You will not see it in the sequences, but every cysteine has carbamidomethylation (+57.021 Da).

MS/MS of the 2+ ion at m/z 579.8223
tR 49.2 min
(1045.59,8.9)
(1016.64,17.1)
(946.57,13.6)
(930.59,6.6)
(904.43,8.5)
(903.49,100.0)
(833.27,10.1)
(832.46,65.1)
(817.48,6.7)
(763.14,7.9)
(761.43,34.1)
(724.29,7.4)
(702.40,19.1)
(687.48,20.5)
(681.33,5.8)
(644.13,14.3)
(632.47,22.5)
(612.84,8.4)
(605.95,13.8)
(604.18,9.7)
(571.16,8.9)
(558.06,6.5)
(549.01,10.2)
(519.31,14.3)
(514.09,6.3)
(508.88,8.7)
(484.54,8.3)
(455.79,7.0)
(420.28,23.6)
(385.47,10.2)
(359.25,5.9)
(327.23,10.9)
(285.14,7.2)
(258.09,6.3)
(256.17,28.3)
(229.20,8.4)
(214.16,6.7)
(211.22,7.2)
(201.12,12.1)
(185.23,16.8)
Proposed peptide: AAIAAELVSADK, probability 99%
Modified residues: none; Elemental formula: C50H87N13O18; Matched intensity: 57%; Bonds covered: 7 of 11; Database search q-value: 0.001; Organism: Mus musculus; Measured neutral mass: 1157.630 Da; Residues whose order the peaks leave open: S9-K12
Annotated peaks: [(256.17, "b3"), (327.23, "b4"), (420.28, "y4"), (508.88, "y10++"), (519.31, "y5"), (571.16, "parent-H2O++"), (632.47, "y6"), (761.43, "y7"), (832.46, "y8"), (833.27, "y8 isotope"), (903.49, "y9"), (904.43, "y9 isotope"), (1016.64, "y10")]

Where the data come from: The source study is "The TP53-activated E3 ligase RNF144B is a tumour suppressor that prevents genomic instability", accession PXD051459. In terms of species, the sample is from Mus musculus. Recorded for this sample: material: oncogene-expressing (E1A, HRas G12V) mouse embryonic fibroblasts; genotype: Rnf144b knockdown (shRNA); medium: DMEM with 10% FBS. The enzyme used for digestion was trypsin. Instrument = Orbitrap Eclipse; fragmentation = HCD. Fragment tolerance: 0.5 m/z.